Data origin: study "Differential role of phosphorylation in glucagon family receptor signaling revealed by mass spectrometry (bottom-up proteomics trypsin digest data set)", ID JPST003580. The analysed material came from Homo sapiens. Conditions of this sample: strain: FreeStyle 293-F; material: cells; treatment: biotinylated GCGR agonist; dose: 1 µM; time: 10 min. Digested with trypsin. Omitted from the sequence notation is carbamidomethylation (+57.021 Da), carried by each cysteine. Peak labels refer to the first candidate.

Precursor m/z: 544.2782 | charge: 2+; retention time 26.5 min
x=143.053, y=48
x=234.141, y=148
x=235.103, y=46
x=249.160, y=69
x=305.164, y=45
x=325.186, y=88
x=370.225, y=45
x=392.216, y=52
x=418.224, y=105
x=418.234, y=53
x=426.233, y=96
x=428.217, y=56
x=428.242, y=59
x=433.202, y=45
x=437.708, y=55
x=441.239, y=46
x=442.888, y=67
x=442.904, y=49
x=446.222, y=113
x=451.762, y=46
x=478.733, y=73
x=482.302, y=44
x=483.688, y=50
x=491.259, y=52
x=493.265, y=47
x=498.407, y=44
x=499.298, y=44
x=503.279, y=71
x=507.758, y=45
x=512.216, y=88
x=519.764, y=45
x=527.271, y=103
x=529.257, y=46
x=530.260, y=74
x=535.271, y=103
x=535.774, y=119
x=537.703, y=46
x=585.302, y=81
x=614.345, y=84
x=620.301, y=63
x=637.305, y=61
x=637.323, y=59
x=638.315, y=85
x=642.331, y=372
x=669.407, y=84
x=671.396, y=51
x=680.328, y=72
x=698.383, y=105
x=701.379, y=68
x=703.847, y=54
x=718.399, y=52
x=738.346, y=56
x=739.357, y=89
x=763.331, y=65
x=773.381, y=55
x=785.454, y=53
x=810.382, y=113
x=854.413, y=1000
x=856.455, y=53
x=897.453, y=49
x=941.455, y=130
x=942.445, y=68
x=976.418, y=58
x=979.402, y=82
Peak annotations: nothing assigned
Match: unknown